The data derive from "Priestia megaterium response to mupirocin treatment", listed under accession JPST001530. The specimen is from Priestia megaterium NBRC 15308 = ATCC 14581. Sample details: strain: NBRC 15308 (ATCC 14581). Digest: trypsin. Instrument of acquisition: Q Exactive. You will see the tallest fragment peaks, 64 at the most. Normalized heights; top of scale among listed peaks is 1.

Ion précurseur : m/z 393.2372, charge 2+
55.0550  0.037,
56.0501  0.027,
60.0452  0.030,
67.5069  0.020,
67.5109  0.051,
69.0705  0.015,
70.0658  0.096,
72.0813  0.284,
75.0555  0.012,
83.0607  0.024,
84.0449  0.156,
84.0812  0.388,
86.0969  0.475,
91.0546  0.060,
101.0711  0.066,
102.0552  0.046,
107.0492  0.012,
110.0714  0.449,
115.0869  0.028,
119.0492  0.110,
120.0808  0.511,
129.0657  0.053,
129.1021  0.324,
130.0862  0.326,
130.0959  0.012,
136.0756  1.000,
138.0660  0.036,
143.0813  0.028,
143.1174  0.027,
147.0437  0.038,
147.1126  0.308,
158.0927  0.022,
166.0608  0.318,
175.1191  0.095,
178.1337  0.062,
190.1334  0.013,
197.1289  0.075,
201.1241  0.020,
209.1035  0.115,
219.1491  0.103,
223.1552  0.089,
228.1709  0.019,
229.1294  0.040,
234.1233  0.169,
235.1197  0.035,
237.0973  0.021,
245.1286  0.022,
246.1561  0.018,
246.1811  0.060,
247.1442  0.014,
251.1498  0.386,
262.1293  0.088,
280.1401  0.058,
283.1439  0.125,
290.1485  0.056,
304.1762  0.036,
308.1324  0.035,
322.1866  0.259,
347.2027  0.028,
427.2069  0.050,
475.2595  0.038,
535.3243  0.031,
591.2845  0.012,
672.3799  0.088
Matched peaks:
147.11 y1
246.18 y2
535.32 y5
672.38 y6
251.15 b2
322.19 b3
129.10 y1-H2O
130.09 y1-NH3
228.17 y2-H2O
304.18 b3-H2O
223.16 a2
115.09 int(AA-CO)
143.08 int(AA)
209.10 int(HA)
219.15 int(FV-CO)
247.14 int(FV)
280.14 int(HAA)
290.15 int(AAF)
427.21 int(HAAF)
72.08 V immonium
84.08 K-NH3 immonium
86.10 L/I immonium
110.07 H immonium
120.08 F immonium
Match: IHAAFVK
Match confidence: 0.95
Close rivals: none in contention
Modified residues: none; Molecular formula: C38H60N10O8; Cleavages seen: 5 of 6; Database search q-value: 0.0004